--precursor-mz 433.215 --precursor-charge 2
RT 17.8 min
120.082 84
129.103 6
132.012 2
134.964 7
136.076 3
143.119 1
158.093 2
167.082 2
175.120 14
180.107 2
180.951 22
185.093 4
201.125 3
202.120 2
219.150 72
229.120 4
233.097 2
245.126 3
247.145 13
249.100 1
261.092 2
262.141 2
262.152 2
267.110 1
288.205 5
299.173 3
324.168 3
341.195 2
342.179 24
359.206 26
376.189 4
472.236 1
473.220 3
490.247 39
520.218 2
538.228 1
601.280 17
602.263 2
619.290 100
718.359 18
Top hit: FVEMPSR (very high)
PTMs: none | Elemental formula: C38H60N10O11S | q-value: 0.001 | Organism: Kuenenia stuttgartiensis | Measured neutral mass: 864.415 Da | Order not shown by the fragments: none
Peak labels:
F immonium	120.082
y1-NH3	158.093
int(PS-H2O)	167.082
y1	175.120
int(PS)	185.093
int(VE-CO)	201.125
a2	219.150
int(VE)	229.120
int(EM-CO)	233.097
y2-NH3	245.126
b2	247.145
int(EM)	261.092
y2	262.152
y3-H2O	341.195
y3-NH3	342.179
y3	359.206
b3	376.189
y4-H2O	472.236
y4-NH3	473.220
y4	490.247
y5-H2O	601.280
y5-NH3	602.263
y5	619.290
y6	718.359

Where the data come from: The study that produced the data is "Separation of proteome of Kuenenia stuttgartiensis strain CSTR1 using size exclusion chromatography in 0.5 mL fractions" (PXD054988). The sample derives from Candidatus Kuenenia stuttgartensis. Sample conditions: run type: fraction series; strain: CSTR1; material: cell extract; extract: size exclusion fraction F17 (0.5 mL); fraction: F17. Digestion protease: trypsin. MS instrument: Orbitrap Fusion | fragmentation: HCD.